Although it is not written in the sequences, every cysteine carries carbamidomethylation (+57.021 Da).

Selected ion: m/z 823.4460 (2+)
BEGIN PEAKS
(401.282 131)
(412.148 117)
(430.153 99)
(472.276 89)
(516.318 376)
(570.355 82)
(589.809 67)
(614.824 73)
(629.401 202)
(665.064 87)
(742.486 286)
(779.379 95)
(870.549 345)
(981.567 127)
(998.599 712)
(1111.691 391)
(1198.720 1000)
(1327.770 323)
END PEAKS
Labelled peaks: b5-H2O at 430.15; y4 at 516.32; y5 at 629.40; y6 at 742.49; y7 at 870.55; y8-NH3 at 981.57; y8 at 998.60; y9 at 1111.69; y10 at 1198.72; y11 at 1327.77
What it could be: {"SGSSESLQQLIDIIR": "near certain"}
Modified residues: none
Theoretical neutral mass: 1644.8683 Da
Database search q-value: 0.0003
Residues the ladder does not order: S1-S4, D12-R15

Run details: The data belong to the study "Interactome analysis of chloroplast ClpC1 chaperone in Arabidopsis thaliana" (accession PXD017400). Sample species: Arabidopsis thaliana. Experimental condition: material: rosette leaf, StrepTactin affinity eluate. For digestion, trypsin was used. Instrument of acquisition: Q Exactive.